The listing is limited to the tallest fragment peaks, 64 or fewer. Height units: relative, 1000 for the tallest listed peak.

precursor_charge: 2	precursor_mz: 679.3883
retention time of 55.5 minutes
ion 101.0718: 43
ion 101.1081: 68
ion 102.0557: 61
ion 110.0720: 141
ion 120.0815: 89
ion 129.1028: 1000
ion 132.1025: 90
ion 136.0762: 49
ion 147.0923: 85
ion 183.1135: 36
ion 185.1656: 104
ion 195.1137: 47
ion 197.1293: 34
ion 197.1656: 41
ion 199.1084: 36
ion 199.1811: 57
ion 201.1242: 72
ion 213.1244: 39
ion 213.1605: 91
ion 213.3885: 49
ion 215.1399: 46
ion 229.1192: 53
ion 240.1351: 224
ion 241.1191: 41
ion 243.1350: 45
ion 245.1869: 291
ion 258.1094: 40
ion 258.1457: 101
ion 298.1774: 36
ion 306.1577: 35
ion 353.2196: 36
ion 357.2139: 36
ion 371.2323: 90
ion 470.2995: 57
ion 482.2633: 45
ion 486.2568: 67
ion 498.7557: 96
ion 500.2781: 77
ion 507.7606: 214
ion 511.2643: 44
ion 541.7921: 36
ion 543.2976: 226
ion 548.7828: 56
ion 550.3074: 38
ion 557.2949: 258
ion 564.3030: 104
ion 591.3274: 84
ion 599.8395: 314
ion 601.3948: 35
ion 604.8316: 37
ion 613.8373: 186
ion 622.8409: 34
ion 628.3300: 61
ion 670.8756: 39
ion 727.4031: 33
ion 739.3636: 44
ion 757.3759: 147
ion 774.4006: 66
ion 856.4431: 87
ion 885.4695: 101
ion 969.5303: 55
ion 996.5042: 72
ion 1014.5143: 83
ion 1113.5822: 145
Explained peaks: y1 (132.1025) | y2 (245.1869) | y5 (601.3948) | b2 (258.1457) | b3 (371.2323) | b4 (500.2781) | b5 (628.3300) | b6 (757.3759) | b7 (885.4695) | b8 (1014.5143) | b8^2+ (507.7606) | b9 (1113.5822) | b9^2+ (557.2949) | b10^2+ (613.8373) | y8-18 (969.5303) | b2-18 (240.1351) | b2-17 (241.1191) | b3-18 (353.2196) | b4-18 (482.2633) | b5-17^2+ (306.1577) | b6-18 (739.3636) | b8-18 (996.5042) | b8-18^2+ (498.7557) | b9-17^2+ (548.7828) | b10-18^2+ (604.8316) | a1 (101.1081) | prec-17^2+ (670.8756) | VL-28 internal (185.1656) | EV-28 internal (201.1242) | VL internal (213.1605) | EL-28 internal (215.1399) | EV internal (229.1192) | EL internal (243.1350) | EQ internal (258.1094) | KEV internal (357.2139) | KEVL internal (470.2995) | EKEV internal (486.2568) | Imm-Q (101.0718) | Imm-E (102.0557)
Peptide: KELEQEKEVLL (0.99)
Modifications: none | Monoisotopic mass: 1356.7500 Da | Bonds covered: 9 of 10 | Organism: Homo sapiens | Order taken from the database: K1-E2

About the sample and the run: The sample was taken from Homo sapiens. Recorded for this sample: strain: HAP1; material: cultured cells; extract: HLA class I immunopeptides (W6/32 immunoprecipitation). Enzyme: none (no digestion step). Spectra from Q Exactive HF, fragmentation method HCD.